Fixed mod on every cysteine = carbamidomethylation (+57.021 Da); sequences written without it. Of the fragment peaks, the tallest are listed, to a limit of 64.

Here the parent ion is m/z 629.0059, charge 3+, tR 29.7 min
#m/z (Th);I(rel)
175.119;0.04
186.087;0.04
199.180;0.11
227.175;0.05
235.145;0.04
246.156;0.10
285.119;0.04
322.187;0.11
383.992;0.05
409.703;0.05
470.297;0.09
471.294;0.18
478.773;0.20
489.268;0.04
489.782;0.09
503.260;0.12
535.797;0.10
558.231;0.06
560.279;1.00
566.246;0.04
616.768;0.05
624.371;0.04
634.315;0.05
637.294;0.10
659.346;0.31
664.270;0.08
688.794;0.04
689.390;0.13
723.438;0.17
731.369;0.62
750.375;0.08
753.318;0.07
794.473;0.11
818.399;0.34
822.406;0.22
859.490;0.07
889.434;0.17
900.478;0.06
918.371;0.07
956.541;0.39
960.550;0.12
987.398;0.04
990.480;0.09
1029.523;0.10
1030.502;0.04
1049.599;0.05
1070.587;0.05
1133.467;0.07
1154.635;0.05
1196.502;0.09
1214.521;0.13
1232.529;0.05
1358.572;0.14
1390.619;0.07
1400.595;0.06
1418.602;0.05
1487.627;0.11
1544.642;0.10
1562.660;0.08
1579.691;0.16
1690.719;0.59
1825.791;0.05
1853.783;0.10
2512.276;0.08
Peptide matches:
* KVEIPGVATTASPSSEVGR, probability 99%
Formula: C80H137N23O29; Calculated monoisotopic mass: 1883.9953 Da; Matched intensity: 24%; Cleavages seen: 10 of 18; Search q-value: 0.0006; Residues whose order the peaks leave open: K1-I4, P5-G6, S14-G18
Assigned peaks:
175.119 y1
409.703 y8^2+
470.297 b4
489.782 b10-18^2+
624.371 b6
634.315 y6
723.438 b7
731.369 y7
794.473 b8
818.399 y8
889.434 y9
990.480 y10
1049.599 b11-18
1154.635 b12

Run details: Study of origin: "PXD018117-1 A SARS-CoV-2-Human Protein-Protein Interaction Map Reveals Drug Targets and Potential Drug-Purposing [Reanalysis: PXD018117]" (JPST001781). Affinity-purification mass spectrometry was used to map physical interactions between 26 SARS-CoV-2 proteins, used as baits, and human host proteins in cultured human cells, to find druggable host factors. Tagged SARS-CoV-2 proteins expressed in human cells, affinity purified with interacting host proteins, digested and analysed by LC-MS/MS on a Q Exactive Plus; results processed with MaxQuant. Cleavage enzyme: trypsin. The mass spectrometer was Q Exactive Plus.